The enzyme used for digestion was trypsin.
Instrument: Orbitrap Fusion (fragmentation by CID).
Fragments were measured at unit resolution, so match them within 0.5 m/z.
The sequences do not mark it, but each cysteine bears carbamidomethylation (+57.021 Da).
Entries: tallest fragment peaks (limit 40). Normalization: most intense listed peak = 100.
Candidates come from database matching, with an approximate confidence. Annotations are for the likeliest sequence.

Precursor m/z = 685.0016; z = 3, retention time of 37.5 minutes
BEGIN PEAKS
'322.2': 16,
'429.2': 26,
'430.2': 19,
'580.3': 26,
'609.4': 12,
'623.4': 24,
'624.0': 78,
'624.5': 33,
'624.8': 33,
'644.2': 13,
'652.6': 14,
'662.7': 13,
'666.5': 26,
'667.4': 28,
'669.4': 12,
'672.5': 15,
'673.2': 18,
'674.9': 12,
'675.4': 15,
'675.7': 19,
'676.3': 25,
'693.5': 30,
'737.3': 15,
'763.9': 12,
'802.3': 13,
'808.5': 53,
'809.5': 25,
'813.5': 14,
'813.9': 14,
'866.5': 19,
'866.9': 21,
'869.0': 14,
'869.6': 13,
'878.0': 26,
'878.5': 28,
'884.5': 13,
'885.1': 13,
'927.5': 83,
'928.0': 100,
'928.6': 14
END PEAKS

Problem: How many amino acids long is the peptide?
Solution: 17 residues in total.

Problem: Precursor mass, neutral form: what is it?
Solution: 2051.983 Da [(m/z − 1.00728) × 3].

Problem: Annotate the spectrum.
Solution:
m/z 322.2: y2+ +FR
m/z 580.3: y4+ +EE
m/z 693.5: y5+ +L
m/z 808.5: y6+ +D
m/z 763.9: y12++
m/z 813.5: y13++ +V
m/z 878.0: y14++ +E
m/z 927.5: y15++ +V
m/z 623.4: b11++
m/z 737.3: b13++ +DL
m/z 802.3: b14++ +E
m/z 866.5: b15++ +E
m/z 669.4: b6-H2O+
m/z 809.5: y6+ 13C

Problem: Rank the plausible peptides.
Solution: AKVEVCKDESVDLEEFR
Certainty: 0.99

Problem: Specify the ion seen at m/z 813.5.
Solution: m/z 813.5: y13++, the last 13 residues (VCKDESVDLEEFR), charge 2+.

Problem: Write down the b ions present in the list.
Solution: b11, b13, b14 and b15.